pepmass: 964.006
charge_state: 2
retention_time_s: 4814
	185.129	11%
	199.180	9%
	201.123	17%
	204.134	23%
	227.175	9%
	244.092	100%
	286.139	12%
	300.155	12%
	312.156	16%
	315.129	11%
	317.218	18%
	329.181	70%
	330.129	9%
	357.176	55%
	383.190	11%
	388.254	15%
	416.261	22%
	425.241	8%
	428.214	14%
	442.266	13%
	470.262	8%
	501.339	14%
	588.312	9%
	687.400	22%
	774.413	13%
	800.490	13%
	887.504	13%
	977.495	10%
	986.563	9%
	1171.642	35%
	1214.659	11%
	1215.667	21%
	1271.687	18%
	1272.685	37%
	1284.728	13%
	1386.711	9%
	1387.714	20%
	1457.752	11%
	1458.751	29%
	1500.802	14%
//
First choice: AGDIIADGPSTELGELALGK, probability 99%
Modified residues: none | Elemental formula: C83H139N21O31 | Calculated monoisotopic mass: 1925.9946 Da | Share of listed intensity explained: 58% | Bond coverage: 12 of 19 | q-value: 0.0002 | Precursor neutral mass: 1925.997 Da | Order not fixed by the main ion series: A1-D3, P9-E12, G14-E15, G19-K20
Labelled peaks:
y2: 204.13
y3: 317.22
y4: 388.25
y5: 501.34
y7: 687.40
y8: 800.49
y12: 1214.66
y13: 1271.69
y14: 1386.71
y15: 1457.75
b3: 244.09
b4: 357.18
b5: 470.26
a4: 329.18
a5: 442.27
int. IA: 185.13
int. II-CO: 199.18
int. II: 227.18
int. GDI: 286.14
int. IAD: 300.16
Looks chimeric with: EAEVSEIGQVLSVGDGIAR (2+), giving b3 330.13, y4 416.26, y6 588.31, y8 774.41, y10 986.56, y12 1171.64, y13 1284.73, y15 1500.80

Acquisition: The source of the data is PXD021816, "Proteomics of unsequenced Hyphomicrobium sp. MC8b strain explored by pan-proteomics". The sample analysed here came from Hyphomicrobium sp. MC8b. Experimental condition: strain: MC8b; material: cells; medium: mineral minimal medium; time: exponential phase; genome: PRJEB40967. The proteins were cleaved with trypsin. Spectra from Q Exactive HF.